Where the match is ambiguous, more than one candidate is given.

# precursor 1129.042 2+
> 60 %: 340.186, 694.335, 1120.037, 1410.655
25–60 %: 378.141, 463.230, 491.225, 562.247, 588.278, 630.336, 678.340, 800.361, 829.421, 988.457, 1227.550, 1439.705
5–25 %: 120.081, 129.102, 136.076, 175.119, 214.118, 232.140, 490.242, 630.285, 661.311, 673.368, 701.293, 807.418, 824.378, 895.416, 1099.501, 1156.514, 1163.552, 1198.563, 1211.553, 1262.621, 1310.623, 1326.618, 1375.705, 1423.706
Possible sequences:
#1 AAAMSDATVIVASM[Oxidation]DLPFAM[Oxidation]GR | 90%
PTMs: oxidation on M14 and oxidation on M20
Monoisotopic mass: 2256.0589 Da
Bond coverage: 9 of 21
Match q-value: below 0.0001
Taxon: Sulfurospirillum multivorans
Precursor neutral mass: 2256.069 Da
Labelled peaks: y1 175.119; y2 232.140; y6 694.335; y7 807.418; y10 1156.514; y11 1227.550; y12 1326.618; y13 1439.705; b3 214.118; y6-CH4SO 630.336; y11-CH4SO 1163.552; y12-CH4SO 1262.621; y13-CH4SO 1375.705; b8-H2O 701.293; b9-H2O 800.361; precursor-H2O++ 1120.037; immonium F 120.081

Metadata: The study covers Sulfurospirillum multivorans and Sulfurospirillum cavolei NBRC 109482. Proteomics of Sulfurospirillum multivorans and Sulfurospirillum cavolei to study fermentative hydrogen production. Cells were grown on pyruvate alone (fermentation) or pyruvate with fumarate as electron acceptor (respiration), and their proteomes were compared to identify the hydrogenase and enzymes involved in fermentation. Conditions of this sample: material: cells; extract: crude extract, short SDS gel cleanup. Protein digestion was performed with trypsin. The measurements used Orbitrap Fusion as the mass spectrometer and HCD for fragmentation.